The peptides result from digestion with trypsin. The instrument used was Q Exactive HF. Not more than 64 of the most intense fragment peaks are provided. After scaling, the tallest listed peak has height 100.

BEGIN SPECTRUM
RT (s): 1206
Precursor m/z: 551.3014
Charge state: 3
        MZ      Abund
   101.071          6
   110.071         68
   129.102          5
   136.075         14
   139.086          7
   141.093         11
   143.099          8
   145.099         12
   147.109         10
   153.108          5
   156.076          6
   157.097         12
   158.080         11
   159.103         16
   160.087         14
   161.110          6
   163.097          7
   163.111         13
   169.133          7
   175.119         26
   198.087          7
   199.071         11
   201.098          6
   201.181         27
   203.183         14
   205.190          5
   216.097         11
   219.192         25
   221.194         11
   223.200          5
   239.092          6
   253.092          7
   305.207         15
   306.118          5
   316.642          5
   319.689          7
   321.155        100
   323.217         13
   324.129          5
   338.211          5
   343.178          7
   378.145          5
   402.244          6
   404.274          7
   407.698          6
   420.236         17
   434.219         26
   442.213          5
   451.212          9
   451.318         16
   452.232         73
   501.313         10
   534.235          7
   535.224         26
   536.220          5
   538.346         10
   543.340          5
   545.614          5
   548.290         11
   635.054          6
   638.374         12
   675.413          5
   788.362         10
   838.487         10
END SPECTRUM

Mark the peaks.
| m/z | ion |
|---|---|
| 175.119 | y1 |
| 402.244 | y3 |
| 501.313 | y4 |
| 638.374 | y5 |
| 319.689 | y5^2+ |
| 838.487 | y7 |
| 420.236 | b1 |
| 548.290 | b2 |
| 343.178 | b3^2+ |
| 407.698 | b4^2+ |
| 451.212 | b5^2+ |
| 442.213 | b5-H2O^2+ |
| 545.614 | parent-NH3^3+ |
| 101.071 | imm Q |
| 110.071 | imm H |

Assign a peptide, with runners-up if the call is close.
(+304.21)-DQHESIHVINR, probability 99%

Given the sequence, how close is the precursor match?
The calculated m/z comes out at 551.2988, for an error of +4.8 ppm.

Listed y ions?
y1, y3, y4, y5 and y7.

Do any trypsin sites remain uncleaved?
No missed sites.